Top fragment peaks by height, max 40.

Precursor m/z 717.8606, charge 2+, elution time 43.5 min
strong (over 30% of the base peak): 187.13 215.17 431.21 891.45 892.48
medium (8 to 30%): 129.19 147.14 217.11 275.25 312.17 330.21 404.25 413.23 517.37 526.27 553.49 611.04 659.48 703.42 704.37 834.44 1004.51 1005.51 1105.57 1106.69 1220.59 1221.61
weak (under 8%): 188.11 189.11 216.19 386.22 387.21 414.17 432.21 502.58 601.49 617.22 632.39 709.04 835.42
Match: ELSSALTTPEMQK, 0.85
Monoisotopic mass: 1433.7072 Da | Precursor mass error: -0.4 ppm | Protein match: Homologous-pairing protein 2 homolog (PSMC3IP, Q9P2W1) | Position in protein: 116-128 | Species: Homo sapiens | Precursor neutral mass: 1433.707 Da
Ions assigned: y(1)-18 129.19 | y(1) 147.14 | a(2) 215.17 | y(2) 275.25 | b(3)-18 312.17 | b(3) 330.21 | y(4)-18 517.37 | y(10)(2+) 553.49 | b(6) 601.49 | y(5) 632.39 | precursor-18(2+) 709.04 | y(7) 834.44 | y(7) isotope 835.42 | y(10) 1105.57 | y(10) isotope 1106.69

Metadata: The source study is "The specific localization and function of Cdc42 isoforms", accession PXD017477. Sample organism: Homo sapiens. Sample conditions: strain: HEK; material: cell lysate; extract: GFP-Trap immunoprecipitation, on-bead trypsin/LysC digest; time: 2 days after transfection. Proteolysis: trypsin. Which instrument and fragmentation? Orbitrap Fusion and HCD. Low-resolution MS/MS; allow 0.5 m/z on fragment masses.